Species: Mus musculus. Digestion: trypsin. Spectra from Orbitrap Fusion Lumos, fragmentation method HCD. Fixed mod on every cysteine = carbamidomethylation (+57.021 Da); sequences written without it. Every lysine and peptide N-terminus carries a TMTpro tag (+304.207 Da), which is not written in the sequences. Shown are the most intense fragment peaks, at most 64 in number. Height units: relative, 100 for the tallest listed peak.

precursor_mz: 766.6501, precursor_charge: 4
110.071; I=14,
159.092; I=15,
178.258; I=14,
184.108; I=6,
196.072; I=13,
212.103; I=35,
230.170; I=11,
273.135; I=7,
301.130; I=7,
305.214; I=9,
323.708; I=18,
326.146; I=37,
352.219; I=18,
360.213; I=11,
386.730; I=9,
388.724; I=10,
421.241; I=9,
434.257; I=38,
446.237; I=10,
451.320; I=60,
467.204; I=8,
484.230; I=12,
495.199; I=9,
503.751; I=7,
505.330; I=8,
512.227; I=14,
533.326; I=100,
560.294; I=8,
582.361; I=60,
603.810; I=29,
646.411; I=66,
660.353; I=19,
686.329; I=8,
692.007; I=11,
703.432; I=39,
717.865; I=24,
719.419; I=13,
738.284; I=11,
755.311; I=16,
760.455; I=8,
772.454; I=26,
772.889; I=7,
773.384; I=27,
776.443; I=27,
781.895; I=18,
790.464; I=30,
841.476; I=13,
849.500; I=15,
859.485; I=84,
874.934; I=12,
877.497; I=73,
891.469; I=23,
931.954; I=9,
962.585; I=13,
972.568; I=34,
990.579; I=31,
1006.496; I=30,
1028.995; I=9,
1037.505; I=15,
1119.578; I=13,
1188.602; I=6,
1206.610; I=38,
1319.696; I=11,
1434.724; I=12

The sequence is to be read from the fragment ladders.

Precursor m/z 766.6501 at 4+ works out to 3062.571 Da neutral mass.

Take water plus a proton (19.018) as the start and read the y series from the C-terminus:
y1 451.320: +432.302 = K(+304.21)
y2 582.361: +131.041 = M
y3 719.419: +137.058 = H
y4 776.443: +57.024 = G
y5 891.469: +115.026 = D
y6 1006.496: +115.027 = D
y7 1119.578: +113.082 = L/I
y8 1206.610: +87.032 = S
y9 1319.696: +113.086 = L/I
y10 1434.724: +115.028 = D
Taking the last y ion from MH+ leaves 1628.85 = a gap, not read here

Take a proton (1.007) as the start and read the b series from the N-terminus:
b1 434.257: +433.250 = E with the terminal +304.21
b2 533.326: +99.069 = V
b3 646.411: +113.085 = L/I
b4 703.432: +57.021 = G
b5 790.464: +87.032 = S
b6 877.497: +87.033 = S
b7 990.579: +113.082 = L/I

Joining the ladders at b 990.579 and y 1434.724: 639.28 = a gap, not read here

These steps get as far as EVLGSSL{639.28}DLSLDDGHMK, leaving the gaps open. Any L could be I.

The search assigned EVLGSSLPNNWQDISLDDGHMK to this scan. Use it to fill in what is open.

- PNNWQ: calculated 639.277, observed 639.28
The peptide's calculated mass is 3062.563 Da.

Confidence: very high, 99%
Identified fragments: 110.071: immonium H | 159.092: immonium W | 184.108: int. PN-CO | 212.103: int. PN | 273.135: int. NW-CO | 301.130: int. NW | 305.214: tag ion | 326.146: int. PNN | 360.213: y3^2 | 388.724: y4^2 | 434.257: b1 | 446.237: y5^2 | 451.320: y1 | 503.751: y6^2 | 505.330: a2 | 512.227: int. PNNW | 533.326: b2 | 560.294: y7^2 | 582.361: y2 | 603.810: y8^2 | 646.411: b3 | 660.353: y9^2 | 692.007: y15^3 | 703.432: b4 | 717.865: y10^2 | 719.419: y3 | 755.311: int. PNNWQD | 772.454: b5-H2O | 772.889: y11-H2O^2 | 773.384: y11-NH3^2 | 776.443: y4 | 781.895: y11^2 | 790.464: b5 | 849.500: a6 | 859.485: b6-H2O | 874.934: y12^2 | 877.497: b6 | 891.469: y5 | 931.954: y13^2 | 962.585: a7 | 972.568: b7-H2O | 990.579: b7 | 1006.496: y6 | 1028.995: y15-NH3^2 | 1037.505: y15^2 | 1119.578: y7 | 1188.602: y8-H2O | 1206.610: y8 | 1319.696: y9 | 1434.724: y10